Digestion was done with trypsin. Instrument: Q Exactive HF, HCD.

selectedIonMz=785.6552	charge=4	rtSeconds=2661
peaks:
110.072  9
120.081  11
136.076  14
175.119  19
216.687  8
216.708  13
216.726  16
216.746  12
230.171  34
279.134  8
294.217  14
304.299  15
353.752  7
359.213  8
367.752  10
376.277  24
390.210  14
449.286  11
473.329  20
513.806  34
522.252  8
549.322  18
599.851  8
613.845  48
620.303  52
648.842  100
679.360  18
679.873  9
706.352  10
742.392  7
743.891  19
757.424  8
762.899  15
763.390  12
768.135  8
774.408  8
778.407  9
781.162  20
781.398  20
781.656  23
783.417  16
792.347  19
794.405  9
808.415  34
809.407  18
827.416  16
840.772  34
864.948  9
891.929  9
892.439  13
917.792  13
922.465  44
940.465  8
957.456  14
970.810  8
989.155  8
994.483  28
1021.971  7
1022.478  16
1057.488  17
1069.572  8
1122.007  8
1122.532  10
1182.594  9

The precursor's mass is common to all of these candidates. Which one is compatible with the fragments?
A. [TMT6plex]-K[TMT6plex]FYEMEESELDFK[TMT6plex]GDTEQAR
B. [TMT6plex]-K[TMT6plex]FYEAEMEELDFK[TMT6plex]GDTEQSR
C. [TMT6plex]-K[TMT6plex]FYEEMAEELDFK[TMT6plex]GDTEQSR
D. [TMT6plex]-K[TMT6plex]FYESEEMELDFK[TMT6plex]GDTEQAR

Option: B; peptide: [TMT6plex]-K[TMT6plex]FYEAEMEELDFK[TMT6plex]GDTEQSR. Count of matched b and y ions: 8 for A, 27 for B, 23 for C and 8 for D.

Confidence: 99%
Marked peaks: Imm-F at 120.081; Imm-Y at 136.076; y_1 at 175.119; tag ion at 230.171; b_1²⁺ at 294.217; b_2²⁺ at 367.752; y_3 at 390.210; b_3²⁺ at 449.286; b_4²⁺ at 513.806; b_5²⁺ at 549.322; b_6²⁺ at 613.845; y_5 at 620.303; y_9²⁺ at 648.842; b_7²⁺ at 679.360; y_10²⁺ at 706.352; b_8²⁺ at 743.891; y_11²⁺ at 762.899; precursor-H2O⁴⁺ at 781.162; precursor-NH3⁴⁺ at 781.398; precursor-NH3⁴⁺ M+1 at 781.656; b_13³⁺ at 783.417; y_7 at 792.347; b_9²⁺ at 808.415; y_12²⁺ at 827.416; b_15³⁺ at 840.772; b_10²⁺ at 864.948; y_13²⁺ at 891.929; y_13²⁺ M+1 at 892.439; b_11²⁺ at 922.465; y_14²⁺ at 957.456; b_19³⁺ at 989.155; y_15²⁺ at 1021.971; y_15²⁺ M+1 at 1022.478; y_16²⁺ at 1057.488; y_17²⁺ at 1122.007